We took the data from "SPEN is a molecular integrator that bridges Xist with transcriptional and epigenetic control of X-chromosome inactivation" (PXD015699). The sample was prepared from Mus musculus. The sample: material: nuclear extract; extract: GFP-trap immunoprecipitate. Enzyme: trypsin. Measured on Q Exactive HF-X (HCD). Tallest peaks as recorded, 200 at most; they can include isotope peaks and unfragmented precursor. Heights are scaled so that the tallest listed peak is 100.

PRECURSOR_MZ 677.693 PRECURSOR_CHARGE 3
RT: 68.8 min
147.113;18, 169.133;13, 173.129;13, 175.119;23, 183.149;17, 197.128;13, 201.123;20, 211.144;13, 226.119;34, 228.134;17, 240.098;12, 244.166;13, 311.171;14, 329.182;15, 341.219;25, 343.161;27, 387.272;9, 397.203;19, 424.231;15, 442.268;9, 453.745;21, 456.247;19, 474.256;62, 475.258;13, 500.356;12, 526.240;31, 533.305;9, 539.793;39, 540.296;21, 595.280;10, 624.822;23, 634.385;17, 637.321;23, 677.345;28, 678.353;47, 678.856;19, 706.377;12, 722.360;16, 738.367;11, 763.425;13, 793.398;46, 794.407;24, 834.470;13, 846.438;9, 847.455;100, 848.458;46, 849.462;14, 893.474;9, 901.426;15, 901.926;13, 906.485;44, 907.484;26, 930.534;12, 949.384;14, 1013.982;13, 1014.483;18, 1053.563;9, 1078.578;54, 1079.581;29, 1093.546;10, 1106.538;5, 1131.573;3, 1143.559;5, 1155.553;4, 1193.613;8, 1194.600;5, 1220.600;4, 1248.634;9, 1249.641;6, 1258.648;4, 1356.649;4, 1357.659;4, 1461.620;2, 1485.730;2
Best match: ISQIQQLNQMPLYPTEK, probability 0.99
Molecular formula: C90H147N23O28S | Calculated mass: 2030.0507 Da | Bonds covered: 9 of 16 | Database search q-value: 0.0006 | Species: Mus musculus | Measured neutral mass: 2030.057 Da
Peak identities:
ion	m/z
y7	847.455
y4	474.256
y7 13C	848.458
y5	637.321
b2	201.123
y4-H2O	456.247
y1	147.113
y12-H2O²⁺	722.360
b3	329.182
y7²⁺	424.231
b3-H2O	311.171
y7 13C2	849.462
a2	173.129
internal LYPT	475.258
b4	442.268
b9	1053.563
y10	1220.600